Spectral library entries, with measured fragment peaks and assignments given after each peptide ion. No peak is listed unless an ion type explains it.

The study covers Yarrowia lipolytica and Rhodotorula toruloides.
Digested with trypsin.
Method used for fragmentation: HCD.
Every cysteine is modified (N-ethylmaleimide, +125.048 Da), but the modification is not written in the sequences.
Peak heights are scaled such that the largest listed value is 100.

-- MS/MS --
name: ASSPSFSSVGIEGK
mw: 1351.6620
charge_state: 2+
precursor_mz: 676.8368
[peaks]
mz:120.079 intensity:6 ion:imm. F
mz:129.102 intensity:4 ion:y1-H2O+
mz:141.065 intensity:2 ion:b2-H2O+
mz:147.112 intensity:3 ion:y1+
mz:157.096 intensity:4 ion:internal-VG
mz:159.077 intensity:2 ion:b2+
mz:185.091 intensity:9 ion:internal-SP
mz:204.133 intensity:7 ion:y2+
mz:228.096 intensity:11 ion:b3-H2O+
mz:315.166 intensity:4 ion:y3-H2O+
mz:333.175 intensity:9 ion:y3+
mz:503.281 intensity:14 ion:y5+
mz:545.284 intensity:4 ion:y11-H2O++
mz:554.287 intensity:100 ion:y11++
mz:588.798 intensity:46 ion:y12-H2O++
mz:597.803 intensity:29 ion:y12++
mz:602.348 intensity:3 ion:y6+
mz:667.828 intensity:3 ion:prec-H2O++
mz:689.381 intensity:9 ion:y7+
mz:776.414 intensity:29 ion:y8+
mz:923.479 intensity:26 ion:y9+
mz:1010.513 intensity:21 ion:y10+
mz:1020.495 intensity:4 ion:b11+
mz:1107.562 intensity:34 ion:y11+
mz:1194.604 intensity:7 ion:y12+
Certainty: 99%

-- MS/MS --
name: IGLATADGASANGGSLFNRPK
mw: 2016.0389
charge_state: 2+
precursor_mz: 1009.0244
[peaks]
mz:284.194 intensity:21 ion:b3+
mz:642.341 intensity:37 ion:b7+
mz:688.357 intensity:27 ion:y14++
mz:831.909 intensity:33 ion:y17++
mz:867.439 intensity:28 ion:y18++
mz:975.537 intensity:28 ion:y9+
mz:1000.008 intensity:77 ion:prec-H2O++
mz:1089.578 intensity:65 ion:y10+
mz:1160.612 intensity:54 ion:y11+
mz:1247.649 intensity:67 ion:y12+
mz:1318.670 intensity:37 ion:y13+
mz:1375.714 intensity:100 ion:y14+
mz:1490.734 intensity:59 ion:y15+
mz:1561.762 intensity:68 ion:y16+
Certainty: 99%

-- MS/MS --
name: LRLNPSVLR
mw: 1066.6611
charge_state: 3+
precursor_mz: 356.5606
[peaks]
mz:157.096 intensity:6 ion:internal-PS-CO
mz:158.091 intensity:5 ion:y1-NH3+
mz:167.080 intensity:2 ion:internal-PS-H2O
mz:175.118 intensity:34 ion:y1+
mz:185.091 intensity:2 ion:internal-PS
mz:185.164 intensity:4 ion:internal-VL-CO
mz:213.159 intensity:3 ion:internal-VL
mz:249.162 intensity:3 ion:b4++
mz:253.165 intensity:24 ion:b2-NH3+
mz:270.191 intensity:17 ion:b2+
mz:271.176 intensity:11 ion:y2-NH3+
mz:286.181 intensity:21 ion:y5++
mz:288.202 intensity:37 ion:y2+
mz:332.200 intensity:3 ion:b6-H2O++
mz:332.692 intensity:4 ion:b6-NH3++
mz:350.557 intensity:5 ion:prec-H2O+++
mz:370.244 intensity:2 ion:y3-NH3+
mz:383.276 intensity:10 ion:b3+
mz:384.235 intensity:3 ion:internal-RLN
mz:387.271 intensity:66 ion:y3+
mz:456.292 intensity:4 ion:y4-H2O+
mz:469.324 intensity:14 ion:a4+
mz:474.302 intensity:57 ion:y4+
mz:480.293 intensity:17 ion:b4-NH3+
mz:497.319 intensity:100 ion:b4+
mz:553.345 intensity:9 ion:y5-H2O+
mz:571.356 intensity:18 ion:y5+
mz:653.409 intensity:2 ion:a6+
mz:663.393 intensity:6 ion:b6-H2O+
mz:664.377 intensity:5 ion:b6-NH3+
mz:681.404 intensity:4 ion:b6+
Certainty: 99%

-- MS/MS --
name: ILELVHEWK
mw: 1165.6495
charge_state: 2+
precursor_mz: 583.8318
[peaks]
mz:110.071 intensity:3 ion:imm. H
mz:129.102 intensity:4 ion:y1-H2O+
mz:130.086 intensity:4 ion:y1-NH3+
mz:147.113 intensity:6 ion:y1+
mz:159.092 intensity:3 ion:imm. W
mz:199.181 intensity:58 ion:a2+
mz:215.139 intensity:3 ion:internal-LE-CO
mz:227.176 intensity:33 ion:b2+
mz:243.135 intensity:5 ion:internal-LE
mz:267.110 intensity:4 ion:internal-HE
mz:333.194 intensity:16 ion:y2+
mz:356.220 intensity:18 ion:b3+
mz:406.231 intensity:2 ion:y6++
mz:444.228 intensity:5 ion:y3-H2O+
mz:455.288 intensity:4 ion:internal-LELV
mz:461.746 intensity:8 ion:y7-H2O++
mz:462.239 intensity:8 ion:y3+
mz:469.306 intensity:5 ion:b4+
mz:470.752 intensity:11 ion:y7++
mz:479.267 intensity:5 ion:internal-ELVH
mz:527.295 intensity:31 ion:y8++
mz:599.300 intensity:24 ion:y4+
mz:698.370 intensity:19 ion:y5+
mz:705.440 intensity:3 ion:b6+
mz:811.457 intensity:26 ion:y6+
mz:834.476 intensity:9 ion:b7+
mz:922.488 intensity:13 ion:y7-H2O+
mz:940.501 intensity:100 ion:y7+
mz:1020.562 intensity:4 ion:b8+
mz:1053.587 intensity:26 ion:y8+
Certainty: 99%

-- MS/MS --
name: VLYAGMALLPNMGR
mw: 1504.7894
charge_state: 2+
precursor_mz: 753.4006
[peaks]
mz:136.075 intensity:19 ion:imm. Y
mz:175.118 intensity:5 ion:y1+
mz:185.164 intensity:33 ion:a2+
mz:207.112 intensity:5 ion:internal-YA-CO
mz:213.158 intensity:34 ion:b2+
mz:235.106 intensity:6 ion:internal-YA
mz:292.128 intensity:6 ion:internal-YAG
mz:376.222 intensity:23 ion:b3+
mz:447.258 intensity:6 ion:b4+
mz:574.276 intensity:100 ion:y5+
mz:635.317 intensity:8 ion:b6+
mz:687.359 intensity:63 ion:y6+
mz:706.357 intensity:16 ion:b7+
mz:800.444 intensity:65 ion:y7+
mz:819.443 intensity:14 ion:b8+
mz:871.480 intensity:71 ion:y8+
mz:932.525 intensity:5 ion:b9+
mz:1002.518 intensity:29 ion:y9+
mz:1059.542 intensity:96 ion:y10+
mz:1130.578 intensity:56 ion:y11+
mz:1293.643 intensity:44 ion:y12+
Certainty: 99%